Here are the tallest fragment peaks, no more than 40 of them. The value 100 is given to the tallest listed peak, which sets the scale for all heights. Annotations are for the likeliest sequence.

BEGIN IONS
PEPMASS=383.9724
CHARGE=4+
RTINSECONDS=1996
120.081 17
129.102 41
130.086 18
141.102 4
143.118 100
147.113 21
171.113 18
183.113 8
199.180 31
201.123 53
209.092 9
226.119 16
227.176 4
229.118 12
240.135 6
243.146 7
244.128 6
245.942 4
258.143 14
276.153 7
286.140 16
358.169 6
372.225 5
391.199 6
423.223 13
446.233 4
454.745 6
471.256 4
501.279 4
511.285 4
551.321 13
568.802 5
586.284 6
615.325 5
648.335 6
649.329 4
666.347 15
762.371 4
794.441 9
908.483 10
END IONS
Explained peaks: 120.081 is F immonium, 129.102 is y1-H2O+, 130.086 is y1-NH3+, 147.113 is y1+, 199.180 is a2+, 227.176 is b2+, 258.143 is y2-H2O+, 276.153 is y2+, 286.140 is int GID, 372.225 is int KDK, 391.199 is int DKF, 423.223 is y3+, 446.233 is y7-NH3++, 454.745 is y7++, 471.256 is int DLNK, 511.285 is y8++, 551.321 is y4+, 568.802 is y9++, 648.335 is y5-H2O+, 666.347 is y5+, 794.441 is y6+, 908.483 is y7+
Call: IIGIDLNKDKFEK
Estimated confidence: 99%
PTMs: none
Elemental formula: C70H117N17O21
Precursor error: -0.3 ppm
Explained intensity: 50%
Precursor neutral mass: 1531.860 Da

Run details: The sample: run type: standard. These are HCD spectra. Origin: chemical peptide synthesis.